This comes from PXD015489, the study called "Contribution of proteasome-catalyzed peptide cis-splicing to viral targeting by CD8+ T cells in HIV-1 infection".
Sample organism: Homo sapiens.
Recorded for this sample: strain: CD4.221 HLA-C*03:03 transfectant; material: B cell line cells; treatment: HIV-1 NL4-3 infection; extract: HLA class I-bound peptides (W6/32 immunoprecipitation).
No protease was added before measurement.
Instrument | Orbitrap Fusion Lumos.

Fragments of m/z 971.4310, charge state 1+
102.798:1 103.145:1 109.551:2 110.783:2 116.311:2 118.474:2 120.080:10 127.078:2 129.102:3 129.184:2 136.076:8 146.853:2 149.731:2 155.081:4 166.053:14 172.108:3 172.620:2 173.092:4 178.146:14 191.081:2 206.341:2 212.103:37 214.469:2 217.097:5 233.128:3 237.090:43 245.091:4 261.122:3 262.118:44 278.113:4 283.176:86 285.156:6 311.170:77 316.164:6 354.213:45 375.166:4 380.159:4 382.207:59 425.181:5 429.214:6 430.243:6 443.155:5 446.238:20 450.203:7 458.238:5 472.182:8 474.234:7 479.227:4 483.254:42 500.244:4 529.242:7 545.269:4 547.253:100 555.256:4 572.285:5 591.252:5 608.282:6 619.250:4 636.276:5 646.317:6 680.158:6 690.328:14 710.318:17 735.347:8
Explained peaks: [(166.053, "y1 +M(+15.99)"), (237.090, "y2 +A"), (450.203, "y5 +GGV"), (547.253, "y6 +P"), (710.318, "y7 +Y"), (262.118, "b2 +FN"), (425.181, "b3 +Y"), (636.276, "b6 +PGG"), (735.347, "b7 +V"), (173.092, "y2-CH4SO"), (375.166, "y4-H2O"), (483.254, "y6-CH4SO"), (646.317, "y7-CH4SO"), (619.250, "b6-NH3"), (608.282, "a6"), (212.103, "int(PGG)"), (285.156, "int(GGVA)"), (311.170, "int(PGGV)"), (382.207, "int(PGGVA)"), (120.080, "F immonium"), (136.076, "Y immonium")]
Peptide call: FNYPGGVAM(+15.99) - 99%
Modified residues: oxidation on M9
Molecular formula: C44H62N10O13S
Calculated monoisotopic mass: 970.4219 Da
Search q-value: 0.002
Source protein: Dol-P-Man:Man(7)GlcNAc(2)-PP-Dol alpha-1,6-mannosyltransferase (ALG12, Q9BV10)
Protein positions: 368-376
Precursor neutral mass: 970.424 Da